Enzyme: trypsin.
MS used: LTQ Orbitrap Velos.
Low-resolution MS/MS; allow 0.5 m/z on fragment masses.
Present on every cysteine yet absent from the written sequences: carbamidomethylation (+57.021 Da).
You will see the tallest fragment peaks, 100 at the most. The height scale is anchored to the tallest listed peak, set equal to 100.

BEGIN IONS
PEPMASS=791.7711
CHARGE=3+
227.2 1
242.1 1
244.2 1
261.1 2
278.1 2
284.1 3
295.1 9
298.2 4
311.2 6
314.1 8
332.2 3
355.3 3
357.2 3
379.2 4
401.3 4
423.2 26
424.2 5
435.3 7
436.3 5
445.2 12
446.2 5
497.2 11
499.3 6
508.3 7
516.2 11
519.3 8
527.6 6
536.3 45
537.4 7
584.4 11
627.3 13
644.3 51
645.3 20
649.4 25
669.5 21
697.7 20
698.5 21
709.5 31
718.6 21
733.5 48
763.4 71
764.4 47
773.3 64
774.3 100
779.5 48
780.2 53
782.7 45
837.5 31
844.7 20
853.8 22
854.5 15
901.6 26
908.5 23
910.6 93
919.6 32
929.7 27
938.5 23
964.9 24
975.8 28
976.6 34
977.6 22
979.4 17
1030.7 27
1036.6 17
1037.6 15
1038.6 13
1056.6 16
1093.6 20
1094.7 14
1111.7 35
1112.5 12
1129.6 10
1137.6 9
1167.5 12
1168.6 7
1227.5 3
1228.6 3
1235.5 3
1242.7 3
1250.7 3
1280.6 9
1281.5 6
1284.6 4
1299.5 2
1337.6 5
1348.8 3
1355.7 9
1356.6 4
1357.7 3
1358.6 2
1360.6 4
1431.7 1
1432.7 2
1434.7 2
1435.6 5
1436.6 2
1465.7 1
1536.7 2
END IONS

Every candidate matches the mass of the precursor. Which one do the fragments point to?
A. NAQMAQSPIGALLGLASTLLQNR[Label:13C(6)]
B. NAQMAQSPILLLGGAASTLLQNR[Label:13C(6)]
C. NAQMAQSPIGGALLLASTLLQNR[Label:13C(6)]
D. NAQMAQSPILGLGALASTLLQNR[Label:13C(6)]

Candidate B: NAQMAQSPILLLGGAASTLLQNR[Label:13C(6)]. In terms of matched b and y ions, the counts are 18 for A, 23 for B, 18 for C and 20 for D.

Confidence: 99%
Annotation: 278.1 [y2-NH3+], 295.1 [y2+], 314.1 [b3+], 423.2 [y3+], 424.2 [y3+ 13C], 445.2 [b4+], 499.3 [b5-NH3+], 516.2 [b5+], 536.3 [y4+], 537.4 [y4+ 13C], 584.4 [b11++], 627.3 [b6-NH3+], 644.3 [b6+], 645.3 [b6+ 13C], 649.4 [y5+], 669.5 [b13++], 697.7 [b14++], 733.5 [b15++], 773.3 [y15++], 837.5 [y7+], 908.5 [y8+], 910.6 [b19-H2O++], 919.6 [b19++], 929.7 [y18++], 979.4 [y9+], 1030.7 [y20++], 1036.6 [y10+], 1093.6 [y11+], 1167.5 [b11+], 1168.6 [b11+ 13C], 1337.6 [b13+], 1465.7 [b15+]